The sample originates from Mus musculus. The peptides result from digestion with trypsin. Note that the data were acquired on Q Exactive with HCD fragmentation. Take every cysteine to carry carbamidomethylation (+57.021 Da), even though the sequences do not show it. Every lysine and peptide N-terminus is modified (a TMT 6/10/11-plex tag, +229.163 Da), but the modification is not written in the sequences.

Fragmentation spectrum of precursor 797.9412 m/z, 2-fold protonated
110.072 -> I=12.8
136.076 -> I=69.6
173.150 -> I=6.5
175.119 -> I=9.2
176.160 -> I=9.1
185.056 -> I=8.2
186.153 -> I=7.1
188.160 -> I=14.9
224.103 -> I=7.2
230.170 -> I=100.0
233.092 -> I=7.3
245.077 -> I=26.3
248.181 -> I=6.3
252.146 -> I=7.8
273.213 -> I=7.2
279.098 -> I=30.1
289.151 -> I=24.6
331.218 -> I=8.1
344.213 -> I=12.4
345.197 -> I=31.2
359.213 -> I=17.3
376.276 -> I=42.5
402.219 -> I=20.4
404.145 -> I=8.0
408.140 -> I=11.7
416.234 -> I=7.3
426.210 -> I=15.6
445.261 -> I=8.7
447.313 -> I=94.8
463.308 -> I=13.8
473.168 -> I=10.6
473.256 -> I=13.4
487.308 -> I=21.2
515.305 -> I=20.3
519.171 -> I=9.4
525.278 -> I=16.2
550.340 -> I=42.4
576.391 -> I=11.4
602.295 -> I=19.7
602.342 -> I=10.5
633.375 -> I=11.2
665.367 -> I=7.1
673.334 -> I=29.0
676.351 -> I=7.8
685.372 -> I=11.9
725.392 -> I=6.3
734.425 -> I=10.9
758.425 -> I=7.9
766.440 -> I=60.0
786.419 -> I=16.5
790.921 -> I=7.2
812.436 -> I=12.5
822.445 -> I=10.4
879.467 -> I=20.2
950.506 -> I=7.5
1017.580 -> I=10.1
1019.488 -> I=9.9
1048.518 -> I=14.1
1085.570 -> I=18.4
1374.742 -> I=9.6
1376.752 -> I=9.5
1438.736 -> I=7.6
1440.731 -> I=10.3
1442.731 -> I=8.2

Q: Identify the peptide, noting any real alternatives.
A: EGPYVEDLSK - firm

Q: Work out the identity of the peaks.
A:
- y_1, 376.276
- y_2, 463.308
- y_3, 576.391
- b_1, 359.213
- b_2, 416.234
- b_4, 676.351
- b_7, 1019.488
- y_5-NH3++, 402.219
- a_1, 331.218
- Imm-Y, 136.076
- whole tag, 230.170

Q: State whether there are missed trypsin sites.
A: No missed sites.

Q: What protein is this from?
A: Kinesin-like protein KIF16B (Kif16b, B1AVY7), residues 180 to 189.

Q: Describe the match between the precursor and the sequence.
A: The theoretical value, m/z 797.9401, yields a relative error of +1.4 ppm.